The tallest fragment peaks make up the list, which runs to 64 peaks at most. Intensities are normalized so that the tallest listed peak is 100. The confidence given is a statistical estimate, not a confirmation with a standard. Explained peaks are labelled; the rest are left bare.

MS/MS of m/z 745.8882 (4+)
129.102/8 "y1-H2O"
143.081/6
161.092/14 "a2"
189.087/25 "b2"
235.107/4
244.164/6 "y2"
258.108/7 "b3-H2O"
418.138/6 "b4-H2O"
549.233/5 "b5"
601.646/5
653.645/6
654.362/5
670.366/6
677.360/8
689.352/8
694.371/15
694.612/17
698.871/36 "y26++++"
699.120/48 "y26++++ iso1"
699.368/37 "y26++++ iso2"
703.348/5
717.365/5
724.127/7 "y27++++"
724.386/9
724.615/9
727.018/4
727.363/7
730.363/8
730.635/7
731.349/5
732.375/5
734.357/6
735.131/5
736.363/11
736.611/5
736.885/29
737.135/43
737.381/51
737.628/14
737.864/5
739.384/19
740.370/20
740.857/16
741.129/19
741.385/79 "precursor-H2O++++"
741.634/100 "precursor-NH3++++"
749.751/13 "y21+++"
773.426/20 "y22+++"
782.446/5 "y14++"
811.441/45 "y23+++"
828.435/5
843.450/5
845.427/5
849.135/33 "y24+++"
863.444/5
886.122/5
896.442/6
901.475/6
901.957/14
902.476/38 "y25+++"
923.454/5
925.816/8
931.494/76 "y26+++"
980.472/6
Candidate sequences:
- STSC(+57.02)LNATSVASHTPGTEELKPELLLPK: 90%
Modified residues: carbamidomethylation on C4
Monoisotopic mass: 2979.5223 Da
Cleavages seen: 9 of 27
Stretches of unproven order: T8-T14, P15-L26, P27-K28

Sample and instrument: Sample conditions: run type: standard. Fragmentation mode: HCD. The sample consists of synthetic peptides.